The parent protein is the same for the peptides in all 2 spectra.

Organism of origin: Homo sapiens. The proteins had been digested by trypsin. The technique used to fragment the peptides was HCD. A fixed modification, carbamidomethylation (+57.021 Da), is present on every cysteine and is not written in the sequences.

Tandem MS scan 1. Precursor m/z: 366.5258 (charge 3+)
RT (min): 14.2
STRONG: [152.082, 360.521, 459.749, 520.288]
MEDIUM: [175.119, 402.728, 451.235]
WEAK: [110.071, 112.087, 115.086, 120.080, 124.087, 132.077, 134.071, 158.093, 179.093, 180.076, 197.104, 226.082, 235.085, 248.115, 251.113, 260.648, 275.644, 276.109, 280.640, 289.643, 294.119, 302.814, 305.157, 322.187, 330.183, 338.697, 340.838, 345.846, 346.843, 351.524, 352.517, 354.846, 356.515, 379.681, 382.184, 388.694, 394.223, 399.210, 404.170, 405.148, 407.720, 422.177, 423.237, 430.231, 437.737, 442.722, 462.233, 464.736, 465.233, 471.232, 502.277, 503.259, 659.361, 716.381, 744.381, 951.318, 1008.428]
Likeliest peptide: (ac)-HNQRPTFR
Chance of being right: 0.99
Peak identities: 459.749 = y(7) 2+, 152.082 = a(1), 520.288 = y(4), 360.521 = precursor-H2O 3+, 402.728 = y(6) 2+, 451.235 = y(7)-NH3 2+, 175.119 = y(1), 110.071 = imm(H), 289.643 = b(4) 2+, 294.119 = b(2), 180.076 = b(1), 120.080 = imm(F), 423.237 = y(3), 322.187 = y(2), 112.087 = imm(R-NH3), 338.697 = y(5) 2+, 260.648 = y(4) 2+, 276.109 = b(2)-H2O, 659.361 = y(5)-NH3, 399.210 = int NQR, 502.277 = y(4)-H2O, 158.093 = y(1)-NH3, 388.694 = b(6) 2+, 503.259 = y(4)-NH3, 405.148 = b(3)-NH3, 330.183 = y(5)-NH3 2+, 422.177 = b(3), 280.640 = b(4)-H2O 2+, 404.170 = b(3)-H2O, 305.157 = y(2)-NH3

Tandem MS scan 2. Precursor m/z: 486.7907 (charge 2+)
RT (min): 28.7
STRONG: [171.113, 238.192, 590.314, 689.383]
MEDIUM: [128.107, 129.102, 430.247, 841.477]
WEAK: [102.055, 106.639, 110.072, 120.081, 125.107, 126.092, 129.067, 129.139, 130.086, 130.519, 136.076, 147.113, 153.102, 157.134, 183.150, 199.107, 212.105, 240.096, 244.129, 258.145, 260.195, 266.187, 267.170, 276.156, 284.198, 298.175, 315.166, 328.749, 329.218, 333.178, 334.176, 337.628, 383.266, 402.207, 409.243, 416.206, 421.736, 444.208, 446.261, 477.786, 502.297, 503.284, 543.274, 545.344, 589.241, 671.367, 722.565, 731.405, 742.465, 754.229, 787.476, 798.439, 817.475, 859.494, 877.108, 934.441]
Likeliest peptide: (ac)-IKVSGLGEK
Chance of being right: 0.99
Peak identities: 689.383 = y(7), 171.113 = int GL, 590.314 = y(6), 129.102 = y(1)-H2O, 128.107 = a(1), 333.178 = y(3), 147.113 = y(1), 266.187 = b(2)-H2O, 817.475 = y(8), 477.786 = precursor-H2O 2+, 284.198 = b(2), 503.284 = y(5), 130.086 = y(1)-NH3, 383.266 = b(3), 267.170 = b(2)-NH3, 409.243 = y(8) 2+, 671.367 = y(7)-H2O, 258.145 = y(2)-H2O, 102.055 = imm(E), 446.261 = y(4), 315.166 = y(3)-H2O, 276.156 = y(2), 244.129 = int VSG

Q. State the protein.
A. Filamin-A (FLNA, P21333).